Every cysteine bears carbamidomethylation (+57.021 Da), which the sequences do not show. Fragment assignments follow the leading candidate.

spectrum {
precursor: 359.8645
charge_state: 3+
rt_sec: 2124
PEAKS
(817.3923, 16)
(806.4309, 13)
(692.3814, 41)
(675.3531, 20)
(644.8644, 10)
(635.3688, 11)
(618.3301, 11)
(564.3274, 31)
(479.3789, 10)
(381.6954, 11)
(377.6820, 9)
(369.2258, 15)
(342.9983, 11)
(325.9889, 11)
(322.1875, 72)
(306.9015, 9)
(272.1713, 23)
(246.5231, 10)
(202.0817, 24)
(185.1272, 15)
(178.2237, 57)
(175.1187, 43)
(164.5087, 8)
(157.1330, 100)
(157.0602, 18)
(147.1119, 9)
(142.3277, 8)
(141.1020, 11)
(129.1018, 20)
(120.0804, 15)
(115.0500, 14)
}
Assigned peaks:
120.0804,imm. F
157.1330,a2
175.1187,y1
185.1272,b2
202.0817,SN internal
322.1875,y2
564.3274,y3
675.3531,y4-NH3
692.3814,y4
806.4309,y5
Candidate: ALSNQK(+114.04)FR
ID confidence: 99%
Modifications: a diglycine remnant of ubiquitin on K6
Mass error: -0.9 ppm
Backbone bonds with an ion: 6 of 7
Protein match: Superkiller complex protein 2 (SKIC2, Q15477)
Order not shown by the fragments: A1-L2

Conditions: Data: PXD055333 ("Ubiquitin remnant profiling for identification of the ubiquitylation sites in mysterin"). Biological source: Homo sapiens. Experimental condition: strain: HEK293T; material: cells; extract: K-ε-GG ubiquitin remnant peptide enrichment. Digestion of the proteins employed trypsin. For these measurements the instrument was Orbitrap Fusion Lumos and fragmentation was done by HCD.